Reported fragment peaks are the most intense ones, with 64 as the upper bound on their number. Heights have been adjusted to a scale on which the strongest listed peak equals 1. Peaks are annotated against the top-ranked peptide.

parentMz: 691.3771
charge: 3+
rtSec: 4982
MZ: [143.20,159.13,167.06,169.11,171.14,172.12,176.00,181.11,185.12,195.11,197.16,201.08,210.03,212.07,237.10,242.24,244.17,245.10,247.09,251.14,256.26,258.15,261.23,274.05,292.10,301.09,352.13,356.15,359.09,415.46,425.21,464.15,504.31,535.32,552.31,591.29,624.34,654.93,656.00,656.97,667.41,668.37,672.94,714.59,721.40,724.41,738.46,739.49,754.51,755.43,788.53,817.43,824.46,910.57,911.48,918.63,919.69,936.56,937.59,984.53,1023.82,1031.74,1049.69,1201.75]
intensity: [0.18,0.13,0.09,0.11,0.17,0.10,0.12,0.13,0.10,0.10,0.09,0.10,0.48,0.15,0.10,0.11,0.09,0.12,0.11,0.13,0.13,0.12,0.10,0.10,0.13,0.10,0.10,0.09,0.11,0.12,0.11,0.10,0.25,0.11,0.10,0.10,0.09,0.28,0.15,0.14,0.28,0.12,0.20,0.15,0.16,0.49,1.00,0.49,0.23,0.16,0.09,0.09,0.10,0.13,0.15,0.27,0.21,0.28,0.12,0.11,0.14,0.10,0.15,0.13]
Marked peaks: a1 167.06, b1 195.11, y2-NH3 244.17, y2 261.23, b4 504.31, y4-NH3 535.32, y4 552.31, b5 667.41, b5 13C 668.37, y6 724.41, b6 738.46, b6 13C 739.49, y8 910.57, b8 936.56, b8 13C 937.59, b9 1049.69
Best hit: [+57.0215]-HPVLYAPTILSVATQYNK (low); or H[+57.0215]PVLYAPTILSVATQYNK (low)
The peaks do not settle the modification site.
Precursor neutral mass: 2071.109 Da

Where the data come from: The protein sample was treated with trypsin for digestion. The experiment used HCD for fragmentation. Fragment m/z values are accurate only to about 0.5.